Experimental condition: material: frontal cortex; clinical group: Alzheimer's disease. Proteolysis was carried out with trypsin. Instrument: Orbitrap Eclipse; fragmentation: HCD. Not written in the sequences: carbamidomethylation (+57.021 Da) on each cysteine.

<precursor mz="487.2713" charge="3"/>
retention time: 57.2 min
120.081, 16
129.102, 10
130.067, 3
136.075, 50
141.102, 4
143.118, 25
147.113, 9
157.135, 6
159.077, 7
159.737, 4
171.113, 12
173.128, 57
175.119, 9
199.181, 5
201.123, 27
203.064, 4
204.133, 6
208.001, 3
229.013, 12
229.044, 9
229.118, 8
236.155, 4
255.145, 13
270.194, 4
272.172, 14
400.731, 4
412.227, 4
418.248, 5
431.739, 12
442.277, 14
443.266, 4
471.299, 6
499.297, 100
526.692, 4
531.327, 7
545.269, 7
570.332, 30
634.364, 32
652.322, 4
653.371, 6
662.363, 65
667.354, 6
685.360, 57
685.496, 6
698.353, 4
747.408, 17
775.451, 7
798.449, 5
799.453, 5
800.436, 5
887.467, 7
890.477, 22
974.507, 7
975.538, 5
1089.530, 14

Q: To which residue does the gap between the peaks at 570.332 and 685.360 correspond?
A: For a gap of 115.028, the match is aspartate (D), with residue mass 115.027.

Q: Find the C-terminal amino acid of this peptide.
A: Arginine (R).

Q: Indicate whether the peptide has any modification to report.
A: No, none.

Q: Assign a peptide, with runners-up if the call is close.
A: RITQYLDAGGIPR, secure

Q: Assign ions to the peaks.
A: 175.119 (y1) | 272.172 (y2) | 442.277 (y4) | 570.332 (y6) | 685.360 (y7) | 798.449 (y8) | 270.194 (b2) | 499.297 (b4) | 662.363 (b5) | 775.451 (b6) | 890.477 (b7) | 255.145 (y2-NH3) | 667.354 (y7-H2O) | 634.364 (a5) | 143.118 (internal GI-CO) | 171.113 (internal GI) | 201.123 (internal LD-CO) | 229.118 (internal LD) | 136.075 (imm(Y))

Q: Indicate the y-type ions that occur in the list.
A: y1, y2, y4, y6, y7 and y8.